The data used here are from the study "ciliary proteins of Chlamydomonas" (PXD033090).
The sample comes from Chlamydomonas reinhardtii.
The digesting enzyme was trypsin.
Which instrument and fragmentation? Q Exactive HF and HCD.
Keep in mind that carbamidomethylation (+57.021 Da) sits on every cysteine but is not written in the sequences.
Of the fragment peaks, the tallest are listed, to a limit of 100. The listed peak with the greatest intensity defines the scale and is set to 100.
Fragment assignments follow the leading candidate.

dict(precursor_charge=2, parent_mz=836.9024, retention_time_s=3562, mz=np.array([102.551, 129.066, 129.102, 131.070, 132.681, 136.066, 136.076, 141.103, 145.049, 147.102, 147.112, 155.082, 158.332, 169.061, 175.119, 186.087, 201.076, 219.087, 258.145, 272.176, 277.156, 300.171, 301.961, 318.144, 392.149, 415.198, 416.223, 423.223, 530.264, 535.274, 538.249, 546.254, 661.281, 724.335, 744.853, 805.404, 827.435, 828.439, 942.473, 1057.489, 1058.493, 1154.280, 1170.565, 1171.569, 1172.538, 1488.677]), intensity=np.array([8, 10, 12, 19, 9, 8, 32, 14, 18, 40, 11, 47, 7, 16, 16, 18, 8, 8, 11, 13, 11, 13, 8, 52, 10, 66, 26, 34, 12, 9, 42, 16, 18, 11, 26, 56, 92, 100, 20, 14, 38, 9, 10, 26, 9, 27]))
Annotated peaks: 175.119: y1 +R; 416.223: y4 +PGS; 530.264: y5 +N; 827.435: y8 +PTV; 942.473: y9 +D; 1057.489: y10 +D; 1170.565: y11 +L; 186.087: b2 +GQ; 169.061: b2-17; 318.144: internal PGY; 546.254: internal PGYLD; 661.281: internal PGYLDD; 136.076: immonium Y
Best match: GQPGYLDDPTVNPGSR
Confidence: secure
Mods: none; Chemical formula: C71H109N21O26; Mass error: +3.0 ppm; Share of listed intensity explained: 32%; Bonds covered: 8 of 15; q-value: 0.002; Species: Chlamydomonas reinhardtii; Neutral mass: 1671.790 Da; Order not shown by the fragments: G1-Q2, P3-Y5, P9-V11, P13-S15